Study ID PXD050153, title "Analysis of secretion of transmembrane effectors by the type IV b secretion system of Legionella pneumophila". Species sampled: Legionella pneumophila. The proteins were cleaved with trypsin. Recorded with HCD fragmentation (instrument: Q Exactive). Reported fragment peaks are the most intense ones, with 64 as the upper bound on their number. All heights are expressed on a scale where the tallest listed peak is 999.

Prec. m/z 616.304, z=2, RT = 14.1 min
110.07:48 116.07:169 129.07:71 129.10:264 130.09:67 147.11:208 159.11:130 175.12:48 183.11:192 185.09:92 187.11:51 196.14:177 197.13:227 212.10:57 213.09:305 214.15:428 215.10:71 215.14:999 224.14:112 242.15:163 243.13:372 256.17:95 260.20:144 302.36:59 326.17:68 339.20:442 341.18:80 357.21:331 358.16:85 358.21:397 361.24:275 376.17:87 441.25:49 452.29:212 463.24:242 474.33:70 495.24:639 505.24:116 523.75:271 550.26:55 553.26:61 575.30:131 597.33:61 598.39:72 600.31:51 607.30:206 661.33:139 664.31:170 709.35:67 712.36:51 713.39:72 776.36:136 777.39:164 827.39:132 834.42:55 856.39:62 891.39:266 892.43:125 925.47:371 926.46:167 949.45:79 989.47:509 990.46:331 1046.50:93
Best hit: QIVDDGVM[Oxidation]PNK
Conf.: 99%
Modifications: oxidation on M8
Formula: C51H86N14O19S
Monoisotopic mass: 1230.5914 Da
Explained intensity: 31%
Backbone bonds with an ion: 7 of 10
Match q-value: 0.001
Observed mass: 1230.593 Da
Termini: one end was not made by the enzyme
Marked peaks: y1-18 at 129.10, y1-17 at 130.09, y1 at 147.11, a2 at 214.15, b2-18 at 224.14, b2 at 242.15, y3-17 at 341.18, y3 at 358.21, y4-64 at 441.25, y4 at 505.24, b5-18 at 553.26, y6-64 at 597.33, p-18(2+) at 607.30, y6 at 661.33, b7-18 at 709.35, y7-64 at 712.36, y7 at 776.36, y8-64 at 827.39, b8-18 at 856.39, y8 at 891.39, y9-64 at 926.46, y9 at 990.46